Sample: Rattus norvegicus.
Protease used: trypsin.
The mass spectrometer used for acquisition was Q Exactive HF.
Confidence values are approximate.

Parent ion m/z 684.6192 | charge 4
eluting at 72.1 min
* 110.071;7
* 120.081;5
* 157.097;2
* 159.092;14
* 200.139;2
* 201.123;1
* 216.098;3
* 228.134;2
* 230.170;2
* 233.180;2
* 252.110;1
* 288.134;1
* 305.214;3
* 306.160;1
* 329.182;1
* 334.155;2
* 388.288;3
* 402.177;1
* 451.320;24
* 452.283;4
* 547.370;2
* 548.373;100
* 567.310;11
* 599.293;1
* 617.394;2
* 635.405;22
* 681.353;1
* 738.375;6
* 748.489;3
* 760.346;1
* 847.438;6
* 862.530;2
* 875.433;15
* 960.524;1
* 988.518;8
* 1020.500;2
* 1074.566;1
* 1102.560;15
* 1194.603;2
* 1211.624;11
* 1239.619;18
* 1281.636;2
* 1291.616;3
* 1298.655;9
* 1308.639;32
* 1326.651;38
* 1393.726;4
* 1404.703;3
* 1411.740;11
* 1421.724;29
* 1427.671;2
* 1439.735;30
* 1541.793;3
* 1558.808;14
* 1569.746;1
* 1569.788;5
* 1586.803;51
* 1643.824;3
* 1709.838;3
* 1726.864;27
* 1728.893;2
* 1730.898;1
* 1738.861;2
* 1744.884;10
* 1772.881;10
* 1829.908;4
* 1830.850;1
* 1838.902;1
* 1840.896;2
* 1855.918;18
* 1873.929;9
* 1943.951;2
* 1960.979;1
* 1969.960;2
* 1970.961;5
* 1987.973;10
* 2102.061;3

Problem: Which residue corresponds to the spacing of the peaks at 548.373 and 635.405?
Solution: Measured gap 87.032 versus residue mass 87.032: a match to serine (S).

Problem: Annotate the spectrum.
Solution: y1 (451.320), y2 (548.373), y3 (635.405), y4 (748.489), y5 (862.530), b1 (452.283), b2 (567.310), b4 (681.353), b5 (738.375), b6 (875.433), b7 (988.518), b8 (1102.560), b9 (1239.619), b10 (1326.651), b11 (1439.735), b12 (1586.803), b13 (1772.881), b14 (1873.929), b15 (1987.973), y3-H2O (617.394), b10-H2O (1308.639), b11-H2O (1421.724), b12-NH3 (1569.788), b14-H2O (1855.918), b15-H2O (1969.960), b15-NH3 (1970.961), a6 (847.438), a7 (960.524), a8 (1074.566), a9 (1211.624), a10 (1298.655), a11 (1411.740), a12 (1558.808), a13 (1744.884), internal IN-CO (200.139), internal SI (201.123), internal TN (216.098), internal IN (228.134), internal NH (252.110), internal WT (288.134), internal FW-CO (306.160), internal TNL (329.182), internal FW (334.155), internal WTN (402.177), imm H (110.071), imm F (120.081), imm W (159.092), intact tag (305.214)

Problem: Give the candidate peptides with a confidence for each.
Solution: (tmtpro)-FN(deam)GGGHINHSIFWTNLSPK(tmtpro), secure

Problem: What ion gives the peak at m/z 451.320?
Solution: You are looking at y1 at m/z 451.320, which corresponds to the last residue (K), charge 1+.